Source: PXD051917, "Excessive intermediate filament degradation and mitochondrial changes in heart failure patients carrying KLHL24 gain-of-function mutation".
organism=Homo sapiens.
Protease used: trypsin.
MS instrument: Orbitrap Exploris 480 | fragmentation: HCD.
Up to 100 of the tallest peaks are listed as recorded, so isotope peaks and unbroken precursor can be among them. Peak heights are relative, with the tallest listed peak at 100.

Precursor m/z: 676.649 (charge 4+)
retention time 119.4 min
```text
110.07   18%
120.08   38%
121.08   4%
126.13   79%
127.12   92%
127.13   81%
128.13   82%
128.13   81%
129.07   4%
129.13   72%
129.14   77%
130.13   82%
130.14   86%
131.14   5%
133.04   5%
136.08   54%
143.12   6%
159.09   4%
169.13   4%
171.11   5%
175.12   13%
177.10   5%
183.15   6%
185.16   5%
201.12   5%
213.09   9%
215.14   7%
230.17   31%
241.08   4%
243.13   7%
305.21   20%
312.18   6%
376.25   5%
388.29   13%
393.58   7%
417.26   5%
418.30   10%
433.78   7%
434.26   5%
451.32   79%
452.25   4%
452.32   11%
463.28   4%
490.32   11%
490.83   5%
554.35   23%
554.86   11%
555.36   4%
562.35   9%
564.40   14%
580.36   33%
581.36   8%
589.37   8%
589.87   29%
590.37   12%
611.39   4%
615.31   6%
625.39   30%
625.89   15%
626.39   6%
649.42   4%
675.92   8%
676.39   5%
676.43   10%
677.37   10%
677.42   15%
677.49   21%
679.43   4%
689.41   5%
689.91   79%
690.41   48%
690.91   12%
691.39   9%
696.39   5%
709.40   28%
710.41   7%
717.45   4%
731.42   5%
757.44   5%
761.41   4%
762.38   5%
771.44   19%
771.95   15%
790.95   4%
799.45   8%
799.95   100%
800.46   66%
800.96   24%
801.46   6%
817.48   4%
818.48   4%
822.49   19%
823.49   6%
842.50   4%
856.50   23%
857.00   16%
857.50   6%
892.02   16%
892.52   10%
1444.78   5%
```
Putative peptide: [TMTpro]-EK[TMTpro]IQAAEYGLAVLEEK[TMTpro]
P(correct): 0.99
Formula: C104[13C]21H206N22[15N]6O36
Intensity explained: 82%
Backbone bonds with an ion: 15 of 15
Source protein: Protein bicaudal D homolog 2 (BICD2, Q8TD16)
Neutral mass: 2702.567 Da
Order taken from the database: none
What each peak is:
- 126.13: tag reporter
- 127.12: tag reporter
- 127.13: tag reporter
- 128.13: tag reporter
- 128.13: tag reporter
- 129.13: tag reporter
- 129.14: tag reporter
- 130.13: tag reporter
- 130.14: tag reporter
- 131.14: tag reporter
- 136.08: immonium Y
- 143.12: int GL-CO
- 171.11: int GL
- 215.14: int LE-CO
- 243.13: int LE
- 305.21: intact tag
- 433.78: b2++
- 434.26: b1+
- 451.32: y1+
- 452.32: y1+ M+1
- 490.32: b3++
- 490.83: b3++ M+1
- 554.35: b4++
- 554.86: b4++ M+1
- 555.36: b4++ M+2
- 562.35: y2-H2O+
- 580.36: y2+
- 581.36: y2+ M+1
- 589.87: b5++
- 590.37: b5++ M+1
- 625.39: b6++
- 625.89: b6++ M+1
- 626.39: b6++ M+2
- 689.91: b7++
- 690.41: b7++ M+1
- 690.91: b7++ M+2
- 691.39: y3-H2O+
- 709.40: y3+
- 710.41: y3+ M+1
- 757.44: y15+++
- 771.44: b8++
- 771.95: b8++ M+1
- 790.95: b9-H2O++
- 799.95: b9++
- 800.46: b9++ M+1
- 800.96: b9++ M+2
- 801.46: b9++ M+3
- 822.49: y4+
- 823.49: y4+ M+1
- 856.50: b10++
- 857.00: b10++ M+1
- 857.50: b10++ M+2
- 892.02: b11++
- 892.52: b11++ M+1